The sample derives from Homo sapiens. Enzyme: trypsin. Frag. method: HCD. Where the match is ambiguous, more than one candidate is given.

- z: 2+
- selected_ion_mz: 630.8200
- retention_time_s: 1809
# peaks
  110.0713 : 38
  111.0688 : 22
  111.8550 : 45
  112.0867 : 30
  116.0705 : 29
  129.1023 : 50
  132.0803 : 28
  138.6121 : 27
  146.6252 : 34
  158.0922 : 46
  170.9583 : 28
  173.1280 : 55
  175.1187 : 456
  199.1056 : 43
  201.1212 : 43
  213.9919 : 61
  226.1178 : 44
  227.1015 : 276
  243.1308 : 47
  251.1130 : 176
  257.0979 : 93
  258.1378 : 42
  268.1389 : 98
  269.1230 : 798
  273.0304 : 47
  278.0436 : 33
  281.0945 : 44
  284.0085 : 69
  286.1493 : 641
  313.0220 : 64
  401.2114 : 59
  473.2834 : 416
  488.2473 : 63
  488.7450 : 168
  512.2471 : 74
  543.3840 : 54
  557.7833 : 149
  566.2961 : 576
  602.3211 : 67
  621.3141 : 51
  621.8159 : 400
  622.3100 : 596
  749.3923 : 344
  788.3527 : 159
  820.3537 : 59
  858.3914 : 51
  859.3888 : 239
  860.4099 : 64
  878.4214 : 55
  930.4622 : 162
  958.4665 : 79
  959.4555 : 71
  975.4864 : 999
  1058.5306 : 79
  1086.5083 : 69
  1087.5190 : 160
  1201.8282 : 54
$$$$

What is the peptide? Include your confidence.
1. ERPEFQ[Deamidated]AVQR: firm

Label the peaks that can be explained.
175.1187 -> y1, 473.2834 -> y4, 602.3211 -> y5, 749.3923 -> y6, 878.4214 -> y7, 975.4864 -> y8, 488.2473 -> y8²⁺, 566.2961 -> y9²⁺, 286.1493 -> b2, 512.2471 -> b4, 788.3527 -> b6, 859.3888 -> b7, 958.4665 -> b8, 1086.5083 -> b9, 158.0922 -> y1-NH3, 860.4099 -> y7-H2O, 557.7833 -> y9-NH3²⁺, 268.1389 -> b2-H2O, 269.1230 -> b2-NH3, 930.4622 -> a8, 621.8159 -> precursor-H2O²⁺, 622.3100 -> precursor-NH3²⁺, 199.1056 -> int(PE-CO), 227.1015 -> int(PE), 112.0867 -> imm R-NH3

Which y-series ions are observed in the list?
y1, y4, y5, y6, y7, y8 and y9.